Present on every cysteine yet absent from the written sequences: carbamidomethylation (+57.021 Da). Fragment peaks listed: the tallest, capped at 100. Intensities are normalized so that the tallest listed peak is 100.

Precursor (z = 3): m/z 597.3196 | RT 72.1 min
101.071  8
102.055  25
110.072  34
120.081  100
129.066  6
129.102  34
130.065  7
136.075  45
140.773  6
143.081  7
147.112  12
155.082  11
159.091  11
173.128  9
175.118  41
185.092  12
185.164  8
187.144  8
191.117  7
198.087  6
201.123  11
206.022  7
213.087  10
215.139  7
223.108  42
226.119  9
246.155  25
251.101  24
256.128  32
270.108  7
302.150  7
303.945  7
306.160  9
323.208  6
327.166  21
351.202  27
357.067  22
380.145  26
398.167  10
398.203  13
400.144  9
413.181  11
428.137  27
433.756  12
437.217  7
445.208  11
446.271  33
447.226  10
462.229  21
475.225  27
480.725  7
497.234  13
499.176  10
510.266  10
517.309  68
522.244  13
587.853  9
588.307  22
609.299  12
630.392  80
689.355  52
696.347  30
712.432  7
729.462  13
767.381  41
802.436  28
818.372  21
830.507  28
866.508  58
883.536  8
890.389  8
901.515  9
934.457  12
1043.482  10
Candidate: ISVM[+15.9949]GGEQAATVLATVAR [firm, 99%]
Modified residues: oxidation on M4
Formula: C75H132N22O26S
Calculated monoisotopic mass: 1788.9404 Da
Mass error: -1.9 ppm
Matched intensity: 27%
Measured neutral mass: 1788.937 Da
Peak annotations:
101.071  imm Q
102.055  imm E
173.128  a2
175.118  y1
201.123  b2
246.155  y2
446.271  y4
447.226  b4
517.309  y5
630.392  y6
712.432  y7-NH3
729.462  y7
818.372  b8
830.507  y8
883.536  y9-H2O
1043.482  b11-H2O

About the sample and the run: This one is from Mus musculus. Experimental condition: material: brain lysate; extract: RNA pulldown eluate (biotin elution). The digest was prepared with trypsin. Instrument of acquisition: Q Exactive HF.